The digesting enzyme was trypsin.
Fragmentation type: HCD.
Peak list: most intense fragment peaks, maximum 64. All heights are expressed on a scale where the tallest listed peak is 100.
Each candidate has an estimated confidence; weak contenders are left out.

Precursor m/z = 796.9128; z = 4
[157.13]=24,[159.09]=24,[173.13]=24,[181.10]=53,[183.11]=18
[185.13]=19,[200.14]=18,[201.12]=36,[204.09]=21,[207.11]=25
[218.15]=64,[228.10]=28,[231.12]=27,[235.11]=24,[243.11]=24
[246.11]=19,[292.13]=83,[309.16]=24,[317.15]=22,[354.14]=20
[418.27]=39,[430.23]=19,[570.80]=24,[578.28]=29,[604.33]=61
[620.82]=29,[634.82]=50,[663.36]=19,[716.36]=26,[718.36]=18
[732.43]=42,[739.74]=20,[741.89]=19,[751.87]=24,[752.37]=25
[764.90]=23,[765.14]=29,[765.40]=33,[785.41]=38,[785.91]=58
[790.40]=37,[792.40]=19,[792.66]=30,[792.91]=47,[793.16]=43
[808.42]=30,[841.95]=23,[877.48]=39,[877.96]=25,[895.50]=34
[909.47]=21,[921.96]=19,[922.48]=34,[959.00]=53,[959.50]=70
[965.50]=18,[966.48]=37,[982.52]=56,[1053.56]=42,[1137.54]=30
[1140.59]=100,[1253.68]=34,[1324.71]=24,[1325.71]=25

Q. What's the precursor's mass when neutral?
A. Result 3183.622 Da; calc: (m/z − 1.00728) × 4.

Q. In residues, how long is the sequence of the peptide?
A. 30 residues long.

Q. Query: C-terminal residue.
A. K = lysine.

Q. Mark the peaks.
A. 157.13: int(AI-CO), 185.13: int(AI), 200.14: y2-H2O, 201.12: y2-NH3, 207.11: int(AY-CO), 218.15: y2, 228.10: int(SSA-H2O), 235.11: int(AY), 243.11: int(QN), 246.11: int(SSA), 292.13: b3, 317.15: int(SSAA), 418.27: y4, 570.80: y11(2+), 578.28: b10(2+), 604.33: y6, 634.82: b11(2+), 716.36: b12(2+), 732.43: y7, 741.89: y15(2+), 751.87: b13(2+), 752.37: b13(2+) 13C, 764.90: y28(4+), 765.14: y28(4+) 13C, 765.40: y28(4+) 13C2, 785.41: y16(2+), 785.91: y16(2+) 13C, 792.40: precursor-H2O(4+), 792.66: precursor-NH3(4+), 792.91: precursor-NH3(4+) 13C, 793.16: precursor-NH3(4+) 13C2, 808.42: b14(2+), 841.95: y17(2+), 877.48: y18(2+), 921.96: b17-H2O(2+), 959.00: y19(2+), 959.50: y19(2+) 13C, 965.50: y9-NH3, 966.48: b18(2+), 982.52: y9, 1053.56: y10, 1137.54: b10-H2O, 1140.59: y11, 1253.68: y12, 1324.71: y13, 1325.71: y13 13C

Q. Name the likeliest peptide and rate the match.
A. GAYQNNEIKHIYAISSAALSASYKADTVAK
Assignment confidence: confident
Competing matches: n/a